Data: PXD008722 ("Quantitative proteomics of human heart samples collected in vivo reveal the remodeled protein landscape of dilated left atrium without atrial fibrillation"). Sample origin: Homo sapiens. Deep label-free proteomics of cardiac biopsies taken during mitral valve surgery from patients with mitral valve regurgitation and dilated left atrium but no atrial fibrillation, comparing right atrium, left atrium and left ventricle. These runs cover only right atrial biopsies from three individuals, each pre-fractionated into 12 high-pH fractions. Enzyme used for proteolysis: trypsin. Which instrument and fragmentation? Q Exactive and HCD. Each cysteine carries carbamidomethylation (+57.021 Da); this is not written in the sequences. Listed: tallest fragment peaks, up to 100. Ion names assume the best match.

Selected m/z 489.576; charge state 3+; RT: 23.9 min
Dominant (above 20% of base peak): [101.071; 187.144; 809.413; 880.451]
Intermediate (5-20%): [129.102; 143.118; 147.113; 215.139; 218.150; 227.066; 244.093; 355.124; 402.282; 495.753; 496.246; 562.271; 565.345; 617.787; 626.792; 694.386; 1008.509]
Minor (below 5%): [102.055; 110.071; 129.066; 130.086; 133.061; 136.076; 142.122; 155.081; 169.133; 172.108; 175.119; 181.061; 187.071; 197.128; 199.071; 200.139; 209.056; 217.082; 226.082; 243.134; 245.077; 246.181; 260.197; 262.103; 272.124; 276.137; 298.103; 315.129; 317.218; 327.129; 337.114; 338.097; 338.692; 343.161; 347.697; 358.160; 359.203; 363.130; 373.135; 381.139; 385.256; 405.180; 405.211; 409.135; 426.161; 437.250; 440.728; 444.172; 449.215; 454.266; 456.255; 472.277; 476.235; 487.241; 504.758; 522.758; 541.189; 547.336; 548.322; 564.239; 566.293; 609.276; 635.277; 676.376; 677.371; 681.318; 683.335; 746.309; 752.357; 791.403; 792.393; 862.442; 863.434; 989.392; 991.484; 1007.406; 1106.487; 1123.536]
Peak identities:
ion	m/z
y1 +K	147.11
y2 +V	246.18
y3 +R	402.28
y4 +Y	565.35
y5 +E	694.39
y5^2+	347.70
y6 +N[Deamidated]	809.41
y6^2+	405.21
y7 +A	880.45
y7^2+	440.73
y8 +Q	1008.51
y8^2+	504.76
y9 +D	1123.54
y9^2+	562.27
y10^2+ +E	626.79
y11^2+ +L	683.34
b2 +TL	215.14
y1-H2O	129.10
y1-NH3	130.09
y3-NH3	385.26
y4-H2O	547.34
y4-NH3	548.32
y5-H2O	676.38
y5-H2O^2+	338.69
y6-H2O	791.40
y6-NH3	792.39
y7-H2O	862.44
y8-NH3	991.48
y8-H2O^2+	495.75
y8-NH3^2+	496.25
y10-H2O^2+	617.79
b2-H2O	197.13
a2	187.14
int AN[Deamidated]	187.07
int ED-CO	217.08
int ED-H2O	227.07
int LE	243.13
int DQ	244.09
int ED	245.08
int DQA	315.13
int EDQ-H2O	355.12
int LED	358.16
int EDQ	373.14
int EDQA	444.17
int EYR	449.22
int N[Deamidated]EYR	564.24
immonium Q	101.07
immonium E	102.06
immonium Y	136.08
Peptide matches:
1) TLEDQAN[Deamidated]EYRVK	0.99
Molecular formula: C62H99N17O24
Calculated monoisotopic mass: 1465.7049 Da
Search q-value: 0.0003
Neutral mass: 1465.706 Da
Residues whose order the peaks leave open: none